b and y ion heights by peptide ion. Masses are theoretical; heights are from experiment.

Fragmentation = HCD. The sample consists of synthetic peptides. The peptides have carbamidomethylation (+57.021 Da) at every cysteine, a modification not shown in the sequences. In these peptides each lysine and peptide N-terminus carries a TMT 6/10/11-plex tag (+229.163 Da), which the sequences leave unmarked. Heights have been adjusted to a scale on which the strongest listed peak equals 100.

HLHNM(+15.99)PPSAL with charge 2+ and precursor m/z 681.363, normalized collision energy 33
367.229   9 b1, 387.224   11 y4, 439.729   48 b5 2+, 480.313   10 b2, 484.277   100 y5,
488.255   19 b6 2+, 580.298   10 b8 2+, 615.816   15 b9 2+, 617.372   15 b3, 631.312   3 y6,
731.415   27 b4, 878.450   49 b5

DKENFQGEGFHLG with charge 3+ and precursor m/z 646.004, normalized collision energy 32
189.123   5 y2, 326.182   14 y3, 345.197   4 b1, 416.252   3 b3 2+, 473.274   4 b4 2+,
530.272   3 y5, 546.808   6 b5 2+, 610.837   15 b6 2+, 639.348   8 b7 2+, 703.869   19 b8 2+,
716.336   1 y7, 732.380   68 b9 2+, 796.407   2 y12 2+, 805.914   100 b10 2+, 874.444   12 b11 2+

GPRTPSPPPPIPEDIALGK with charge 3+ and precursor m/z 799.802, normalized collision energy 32
287.192   2 b1, 321.200   2 b4 2+, 376.276   10 y1, 413.243   6 b6 2+, 433.297   50 y2,
461.769   11 b7 2+, 510.295   89 b8 2+, 536.316   24 y8 2+, 546.381   37 y3, 558.822   61 b9 2+,
607.348   52 b10 2+, 617.418   43 y4, 641.393   3 b4, 663.890   100 b11 2+, 689.911   16 y11 2+,
712.417   1 b12 2+, 730.502   19 y5, 738.446   10 b5, 776.938   8 b13 2+, 786.964   19 y13 2+,
825.478   20 b6, 834.451   41 b14 2+, 845.529   16 y6, 890.993   15 b15 2+, 922.531   1 b7,
926.512   17 b16 2+, 974.572   7 y7, 983.054   6 b17 2+, 1011.565   2 b18 2+, 1019.584   3 b8,
1056.107   2 y18 2+, 1071.625   84 y8, 1184.709   5 y9, 1281.762   13 y10, 1326.773   30 b11,
1378.814   11 y11, 1475.867   2 y12

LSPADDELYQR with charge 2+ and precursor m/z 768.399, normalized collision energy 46
175.119   100 y1, 303.178   22 y2, 343.254   82 b1, 430.286   77 b2, 466.241   17 y3,
527.339   2 b3, 579.325   37 y4, 598.376   15 b4, 708.367   53 y5, 713.403   32 b5,
823.394   33 y6, 828.430   68 b6, 938.421   4 y7, 957.473   29 b7, 1009.458   5 y8,
1070.557   3 b8, 1106.511   6 y9, 1193.543   4 y10

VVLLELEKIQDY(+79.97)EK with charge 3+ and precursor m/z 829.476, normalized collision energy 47
329.239   100 b1, 376.276   32 y1, 428.307   77 b2, 505.318   8 y2, 541.391   49 b3,
654.475   21 b4, 691.955   5 b8 2+, 748.348   10 y3, 783.518   24 b5, 812.526   1 b10 2+,
863.375   5 y4, 870.040   2 b11 2+, 896.602   7 b6, 1025.644   6 b7, 1104.518   2 y6

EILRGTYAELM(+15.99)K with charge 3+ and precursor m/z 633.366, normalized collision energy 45
359.213   96 b1, 371.245   21 b4 2+, 376.276   100 y1, 399.755   2 b5 2+, 450.279   11 b6 2+,
472.297   97 b2, 523.311   10 y2, 531.811   18 b7 2+, 567.329   35 b8 2+, 585.381   70 b3,
631.851   77 b9 2+, 636.395   3 y3, 688.393   13 b10 2+, 765.438   2 y4, 899.551   4 b6,
1062.615   10 b7, 1133.652   12 b8, 1262.694   33 b9, 1375.778   4 b10

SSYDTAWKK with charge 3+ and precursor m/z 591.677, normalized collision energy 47
317.202   46 b1, 367.270   4 y2 2+, 376.276   96 y1, 404.234   42 b2, 460.310   11 y3 2+,
495.829   6 y4 2+, 546.352   17 y5 2+, 567.298   21 b3, 682.325   100 b4, 685.398   5 y7 2+,
699.377   2 b8 2+, 733.534   10 y2, 783.372   35 b5, 854.409   28 b6, 919.613   6 y3,
990.650   3 y4, 1040.489   9 b7

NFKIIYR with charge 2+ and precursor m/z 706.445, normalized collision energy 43
175.119   100 y1, 338.182   19 y2, 344.213   60 b1, 451.266   14 y3, 481.315   49 b4 2+,
491.282   36 b2, 534.842   4 y6 2+, 537.857   25 b5 2+, 564.350   9 y4, 619.389   19 b6 2+,
848.539   33 b3, 921.608   7 y5, 961.624   9 b4, 1068.677   4 y6

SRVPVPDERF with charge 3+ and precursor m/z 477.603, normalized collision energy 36
166.086   4 y1, 226.119   1 y3 2+, 237.155   33 b2 2+, 286.690   3 b3 2+, 317.202   1 b1,
322.187   10 y2, 332.158   4 y5 2+, 335.216   6 b4 2+, 384.750   15 b5 2+, 433.276   4 b6 2+,
451.230   66 y3, 473.303   3 b2, 490.790   100 b7 2+, 566.257   5 y4, 572.372   1 b3,
663.310   41 y5, 669.424   1 b4, 762.378   3 y6, 768.493   5 b5, 859.431   16 y7,
958.499   3 y8, 980.573   1 b7